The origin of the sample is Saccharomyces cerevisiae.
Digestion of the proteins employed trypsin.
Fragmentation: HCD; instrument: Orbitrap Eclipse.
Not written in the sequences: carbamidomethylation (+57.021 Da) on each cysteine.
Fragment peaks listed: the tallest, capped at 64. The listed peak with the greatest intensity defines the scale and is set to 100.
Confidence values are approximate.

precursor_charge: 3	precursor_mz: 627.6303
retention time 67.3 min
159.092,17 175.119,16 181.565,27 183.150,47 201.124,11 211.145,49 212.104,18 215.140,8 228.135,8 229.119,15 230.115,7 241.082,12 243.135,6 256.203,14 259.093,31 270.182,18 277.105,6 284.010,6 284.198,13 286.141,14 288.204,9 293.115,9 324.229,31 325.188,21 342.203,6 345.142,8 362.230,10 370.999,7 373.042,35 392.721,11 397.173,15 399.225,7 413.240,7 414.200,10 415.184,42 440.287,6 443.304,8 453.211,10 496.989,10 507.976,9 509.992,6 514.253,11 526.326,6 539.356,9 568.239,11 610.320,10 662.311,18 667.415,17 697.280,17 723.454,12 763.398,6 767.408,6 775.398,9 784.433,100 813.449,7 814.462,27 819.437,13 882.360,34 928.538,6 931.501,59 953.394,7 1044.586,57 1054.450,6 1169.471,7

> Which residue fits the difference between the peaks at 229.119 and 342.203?
gap=113.084; residue=leucine or isoleucine (L/I); residue mass=113.084

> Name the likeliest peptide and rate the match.
#1 VELALWDTAGQEDYDR: 99%

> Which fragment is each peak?
175.12 = y1, 453.21 = y3, 568.24 = y4, 697.28 = y5, 882.36 = y7, 953.39 = y8, 1054.45 = y9, 1169.47 = y10, 229.12 = b2, 342.20 = b3, 413.24 = b4, 526.33 = b5, 201.12 = a2, 159.09 = immonium W

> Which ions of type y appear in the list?
y1, y3, y4, y5, y7, y8, y9 and y10.